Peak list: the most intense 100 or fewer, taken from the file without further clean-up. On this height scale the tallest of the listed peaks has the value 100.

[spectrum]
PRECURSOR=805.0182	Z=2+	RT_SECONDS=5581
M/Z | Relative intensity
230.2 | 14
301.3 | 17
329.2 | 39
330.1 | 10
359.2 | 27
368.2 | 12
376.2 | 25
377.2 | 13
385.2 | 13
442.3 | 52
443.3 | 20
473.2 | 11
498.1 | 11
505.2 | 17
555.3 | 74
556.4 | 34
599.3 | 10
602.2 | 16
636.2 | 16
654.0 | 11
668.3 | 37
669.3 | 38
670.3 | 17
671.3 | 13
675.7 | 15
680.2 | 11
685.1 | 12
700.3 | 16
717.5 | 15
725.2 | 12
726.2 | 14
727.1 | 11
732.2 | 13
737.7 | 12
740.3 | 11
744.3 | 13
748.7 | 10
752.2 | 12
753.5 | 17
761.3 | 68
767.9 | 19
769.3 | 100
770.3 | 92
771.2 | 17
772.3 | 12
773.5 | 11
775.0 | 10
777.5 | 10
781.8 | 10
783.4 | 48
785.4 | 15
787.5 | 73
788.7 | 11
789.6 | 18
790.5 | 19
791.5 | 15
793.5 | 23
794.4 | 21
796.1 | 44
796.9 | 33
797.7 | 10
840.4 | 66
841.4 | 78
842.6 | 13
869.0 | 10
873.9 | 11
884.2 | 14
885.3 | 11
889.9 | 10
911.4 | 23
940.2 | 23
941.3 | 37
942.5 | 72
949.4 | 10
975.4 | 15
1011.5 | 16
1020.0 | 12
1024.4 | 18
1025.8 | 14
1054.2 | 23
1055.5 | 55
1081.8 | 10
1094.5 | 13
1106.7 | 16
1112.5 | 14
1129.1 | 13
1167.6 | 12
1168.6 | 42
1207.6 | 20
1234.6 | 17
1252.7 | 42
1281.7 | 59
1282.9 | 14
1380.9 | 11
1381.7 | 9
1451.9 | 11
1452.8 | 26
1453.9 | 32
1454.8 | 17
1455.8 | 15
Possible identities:
- (+229.16)-VLLLGDVATLPLR [near certain, 99%]
PTMs: a TMT 6/10/11-plex tag on the N-terminus; Monoisotopic mass: 1608.0177 Da; Precursor mass error: +2.6 ppm; Source protein: Copper-transporting ATPase 2 (ATP7B, P35670); Species: Homo sapiens; Observed mass: 1608.022 Da; Stretches of unproven order: V7-A8, P11-R13
Identified fragments: b1 (329.2), y3 (385.2), b2 (442.3), b2 13C (443.3), y4 (498.1), b3 (555.3), b3 13C (556.4), y5 (599.3), b4 (668.3), b5 (725.2), y7 (769.3), p-H2O++ (796.1), b6 (840.4), y9 (941.3), y11 (1167.6)

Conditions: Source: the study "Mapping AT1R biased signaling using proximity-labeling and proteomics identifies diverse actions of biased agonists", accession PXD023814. The sample is from Homo sapiens. Recorded for this sample: material: cells (streptavidin-enriched proximity-labeled proteins); genotype: doxycycline-inducible AT1R-APEX overexpression; extract: biotin-streptavidin enrichment; method: TMT multiplexed labeling, Orbitrap. Digested with trypsin. The fragments were produced by CID. Fragment tolerance: 0.5 m/z.